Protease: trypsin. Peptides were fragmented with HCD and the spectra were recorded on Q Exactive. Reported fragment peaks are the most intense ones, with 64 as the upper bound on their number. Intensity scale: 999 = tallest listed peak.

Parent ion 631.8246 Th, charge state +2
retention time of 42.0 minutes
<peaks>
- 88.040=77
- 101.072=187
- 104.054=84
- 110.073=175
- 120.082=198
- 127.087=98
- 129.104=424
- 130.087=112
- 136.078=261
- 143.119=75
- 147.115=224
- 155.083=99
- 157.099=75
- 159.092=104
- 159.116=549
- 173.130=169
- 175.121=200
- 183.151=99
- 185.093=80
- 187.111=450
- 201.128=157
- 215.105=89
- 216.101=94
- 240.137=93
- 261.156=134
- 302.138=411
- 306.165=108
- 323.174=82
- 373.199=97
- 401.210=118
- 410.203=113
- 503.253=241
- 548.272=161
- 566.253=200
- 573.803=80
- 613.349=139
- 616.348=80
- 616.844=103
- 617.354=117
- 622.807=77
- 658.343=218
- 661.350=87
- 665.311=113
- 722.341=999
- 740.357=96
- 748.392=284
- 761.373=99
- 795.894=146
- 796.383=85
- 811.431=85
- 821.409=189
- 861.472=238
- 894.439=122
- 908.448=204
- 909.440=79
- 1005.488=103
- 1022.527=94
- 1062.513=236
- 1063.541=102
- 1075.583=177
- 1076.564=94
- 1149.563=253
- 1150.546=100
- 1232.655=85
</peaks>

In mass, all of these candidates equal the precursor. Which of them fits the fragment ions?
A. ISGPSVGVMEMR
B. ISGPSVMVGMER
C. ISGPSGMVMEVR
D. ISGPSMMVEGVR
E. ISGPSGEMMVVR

A - ISGPSVGVMEMR.

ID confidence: high
Annotation: {"104.054": "immonium M", "173.130": "a2", "175.121": "y1", "201.128": "b2", "240.137": "b3-H2O", "306.165": "y2", "503.253": "y9++", "566.253": "y4", "622.807": "precursor-H2O++", "665.311": "y5", "722.341": "y6", "821.409": "y7", "908.448": "y8", "1005.488": "y9", "1062.513": "y10", "1149.563": "y11"}